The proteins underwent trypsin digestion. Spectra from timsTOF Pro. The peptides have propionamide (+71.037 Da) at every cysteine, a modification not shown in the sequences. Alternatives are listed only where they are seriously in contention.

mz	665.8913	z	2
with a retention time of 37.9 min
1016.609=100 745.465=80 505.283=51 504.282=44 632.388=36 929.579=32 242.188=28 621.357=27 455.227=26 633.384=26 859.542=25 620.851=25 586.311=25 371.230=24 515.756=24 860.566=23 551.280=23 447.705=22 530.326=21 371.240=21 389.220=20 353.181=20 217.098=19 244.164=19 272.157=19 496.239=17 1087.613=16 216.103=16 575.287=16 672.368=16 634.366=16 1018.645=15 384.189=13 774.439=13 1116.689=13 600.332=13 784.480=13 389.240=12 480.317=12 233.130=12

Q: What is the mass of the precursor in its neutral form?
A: 1329.768 Da [(m/z − 1.00728) × 2].

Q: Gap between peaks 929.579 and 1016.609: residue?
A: The observed gap, 87.030, agrees with the residue mass of serine (S), 87.032.

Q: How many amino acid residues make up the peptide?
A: It contains 12 residues.

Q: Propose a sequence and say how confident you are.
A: TNVSAIIKPYPK (prob. 99%)

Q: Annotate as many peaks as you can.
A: [(244.164, "y2"), (504.282, "y4"), (632.388, "y5"), (745.465, "y6"), (929.579, "y8"), (1016.609, "y9"), (586.311, "b6"), (1087.613, "b10"), (389.220, "y3-H2O"), (384.189, "b4-H2O"), (455.227, "b5-H2O"), (272.157, "internal SAI"), (371.230, "internal VSAI")]